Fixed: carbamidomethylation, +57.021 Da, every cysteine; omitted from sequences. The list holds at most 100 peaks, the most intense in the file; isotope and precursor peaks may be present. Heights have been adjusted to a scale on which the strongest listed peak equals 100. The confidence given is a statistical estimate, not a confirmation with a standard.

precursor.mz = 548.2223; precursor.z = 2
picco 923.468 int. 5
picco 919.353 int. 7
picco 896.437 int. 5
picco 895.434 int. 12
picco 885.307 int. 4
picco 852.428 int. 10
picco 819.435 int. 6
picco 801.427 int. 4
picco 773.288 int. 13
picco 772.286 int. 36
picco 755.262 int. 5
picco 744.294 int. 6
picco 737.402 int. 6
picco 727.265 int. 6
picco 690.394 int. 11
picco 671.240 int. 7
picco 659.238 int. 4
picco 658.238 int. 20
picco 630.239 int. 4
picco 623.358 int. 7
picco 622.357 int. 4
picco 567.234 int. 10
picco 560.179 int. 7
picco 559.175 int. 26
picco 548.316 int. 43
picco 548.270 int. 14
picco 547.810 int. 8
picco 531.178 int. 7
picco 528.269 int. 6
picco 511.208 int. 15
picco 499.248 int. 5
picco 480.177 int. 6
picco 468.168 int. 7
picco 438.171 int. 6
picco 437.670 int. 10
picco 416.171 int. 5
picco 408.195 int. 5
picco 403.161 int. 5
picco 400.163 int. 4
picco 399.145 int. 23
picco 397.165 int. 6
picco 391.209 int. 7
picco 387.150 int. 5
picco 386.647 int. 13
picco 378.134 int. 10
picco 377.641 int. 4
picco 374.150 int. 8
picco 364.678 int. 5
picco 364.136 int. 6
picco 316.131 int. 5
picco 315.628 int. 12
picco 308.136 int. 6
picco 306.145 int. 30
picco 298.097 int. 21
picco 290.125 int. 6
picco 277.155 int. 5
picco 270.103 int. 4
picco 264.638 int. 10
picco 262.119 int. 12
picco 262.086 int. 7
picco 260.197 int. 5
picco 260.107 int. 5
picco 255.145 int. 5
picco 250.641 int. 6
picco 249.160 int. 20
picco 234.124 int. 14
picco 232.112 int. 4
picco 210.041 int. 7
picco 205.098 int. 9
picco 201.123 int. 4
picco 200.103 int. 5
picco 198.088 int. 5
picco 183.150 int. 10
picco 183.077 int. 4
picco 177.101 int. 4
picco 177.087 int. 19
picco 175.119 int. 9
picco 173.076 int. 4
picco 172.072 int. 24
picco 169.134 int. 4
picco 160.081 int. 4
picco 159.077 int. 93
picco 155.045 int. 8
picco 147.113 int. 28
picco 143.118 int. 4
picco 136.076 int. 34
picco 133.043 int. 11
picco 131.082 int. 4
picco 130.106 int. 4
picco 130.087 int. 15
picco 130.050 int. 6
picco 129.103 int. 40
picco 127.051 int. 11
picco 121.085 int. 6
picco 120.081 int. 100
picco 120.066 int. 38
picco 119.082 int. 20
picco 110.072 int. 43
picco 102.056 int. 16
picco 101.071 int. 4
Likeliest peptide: TCHCVNFGT (prob. 0.99)
Chemical formula: C44H66N14O15S2
Calculated mass: 1094.4274 Da
Precursor mass error: +2.5 ppm
Share of listed intensity explained: 54%
Cleavages seen: 7 of 8
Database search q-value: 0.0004
Peptide ends: one end was not made by the enzyme
Residues whose order the peaks leave open: T1-C2
Explained peaks:
| m/z | ion |
|---|---|
| 120.07 | y1 |
| 177.09 | y2 |
| 262.09 | b2 |
| 399.15 | b3 |
| 559.18 | b4 |
| 658.24 | b5 |
| 772.29 | b6 |
| 386.65 | b6++ |
| 919.35 | b7 |
| 102.06 | y1-H2O |
| 159.08 | y2-H2O |
| 306.15 | y3-H2O |
| 755.26 | b6-NH3 |
| 377.64 | b6-H2O++ |
| 378.13 | b6-NH3++ |
| 480.18 | b8-NH3++ |
| 531.18 | a4 |
| 744.29 | a6 |
| 177.10 | FG-CO internal |
| 205.10 | FG internal |
| 232.11 | CV-CO internal |
| 234.12 | NF-CO internal |
| 260.11 | CV internal |
| 262.12 | NF internal |
| 270.10 | CH-CO internal |
| 298.10 | CH internal |
| 374.15 | CVN internal |
| 397.17 | HCV internal |
| 511.21 | HCVN internal |
| 110.07 | Imm-H |
| 120.08 | Imm-F |
| 133.04 | Imm-C(cam) |
| 121.09 | Imm-F M+1 |
| 160.08 | y2-H2O M+1 |
| 387.15 | b6++ M+1 |
| 560.18 | b4 M+1 |
| 659.24 | b5 M+1 |
| 773.29 | b6 M+1 |

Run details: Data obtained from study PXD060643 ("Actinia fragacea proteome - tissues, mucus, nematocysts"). The sample was taken from Actinia fragacea. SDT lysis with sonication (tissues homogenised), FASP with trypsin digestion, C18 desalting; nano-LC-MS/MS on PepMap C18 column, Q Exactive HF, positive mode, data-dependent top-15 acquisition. Enzymatic digestion was performed using trypsin. Mass spectrometer Q Exactive HF, fragmentation HCD.